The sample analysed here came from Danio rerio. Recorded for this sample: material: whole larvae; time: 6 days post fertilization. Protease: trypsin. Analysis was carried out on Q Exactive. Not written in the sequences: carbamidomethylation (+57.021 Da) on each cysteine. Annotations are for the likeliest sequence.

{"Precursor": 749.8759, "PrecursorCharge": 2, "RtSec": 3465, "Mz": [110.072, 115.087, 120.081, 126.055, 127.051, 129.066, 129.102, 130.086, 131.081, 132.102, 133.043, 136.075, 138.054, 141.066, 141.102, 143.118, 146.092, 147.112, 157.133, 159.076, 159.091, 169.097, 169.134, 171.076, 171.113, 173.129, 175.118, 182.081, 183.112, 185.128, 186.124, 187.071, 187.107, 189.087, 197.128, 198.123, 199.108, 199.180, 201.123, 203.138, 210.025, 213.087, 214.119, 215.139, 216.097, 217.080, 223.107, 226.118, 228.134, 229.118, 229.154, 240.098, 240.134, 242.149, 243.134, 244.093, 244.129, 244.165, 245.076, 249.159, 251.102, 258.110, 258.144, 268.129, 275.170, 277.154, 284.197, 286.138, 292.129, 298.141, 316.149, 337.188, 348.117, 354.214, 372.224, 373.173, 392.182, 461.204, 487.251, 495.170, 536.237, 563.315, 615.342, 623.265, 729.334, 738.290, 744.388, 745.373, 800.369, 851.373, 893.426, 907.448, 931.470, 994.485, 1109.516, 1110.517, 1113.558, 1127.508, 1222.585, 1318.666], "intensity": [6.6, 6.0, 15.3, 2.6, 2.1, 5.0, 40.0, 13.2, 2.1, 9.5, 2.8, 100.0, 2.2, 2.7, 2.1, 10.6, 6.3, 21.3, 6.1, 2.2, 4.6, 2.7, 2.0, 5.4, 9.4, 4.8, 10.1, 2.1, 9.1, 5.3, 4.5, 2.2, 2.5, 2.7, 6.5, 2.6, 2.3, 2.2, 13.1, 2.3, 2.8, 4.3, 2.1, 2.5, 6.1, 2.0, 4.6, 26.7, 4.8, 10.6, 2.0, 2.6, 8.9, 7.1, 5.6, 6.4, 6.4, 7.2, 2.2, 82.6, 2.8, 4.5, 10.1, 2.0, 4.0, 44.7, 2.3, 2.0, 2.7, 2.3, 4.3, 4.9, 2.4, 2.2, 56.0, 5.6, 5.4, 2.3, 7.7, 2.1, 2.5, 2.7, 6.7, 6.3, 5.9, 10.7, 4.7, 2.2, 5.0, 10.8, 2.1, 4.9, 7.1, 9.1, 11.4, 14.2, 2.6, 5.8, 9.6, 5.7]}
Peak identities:
- y1-H2O, 129.102
- y1-NH3, 130.086
- immonium Y, 136.075
- y1, 147.112
- int. PQ-CO, 198.123
- int. ID-CO, 201.123
- int. DP, 213.087
- int. SY-CO, 223.107
- int. PQ, 226.118
- int. ID, 229.118
- int. KD, 244.129
- a2, 249.159
- int. SY, 251.102
- y2-NH3, 258.144
- y2, 275.170
- b2, 277.154
- int. IDS-H2O, 298.141
- int. IDS, 316.149
- y3-H2O, 354.214
- y3, 372.224
- int. EKD, 373.173
- int. YID, 392.182
- y4, 487.251
- int. DSYE, 495.170
- int. YEKD, 536.237
- y5, 615.342
- y6, 744.388
- y7, 907.448
- y8, 994.485
- y9, 1109.516
- y9 M+1, 1110.517
- b9, 1127.508
- y10, 1222.585
Peptide matches: {"LYIDSYEKDPQK": "very strong"}
Calculated mass: 1497.7351 Da; Mass error: +1.4 ppm; Intensity explained: 63%; Source protein: Phosphoglucomutase-1 (pgm1, Q7SXW7); Protein positions: 515-526; Observed mass: 1497.737 Da; Stretches of unproven order: L1-Y2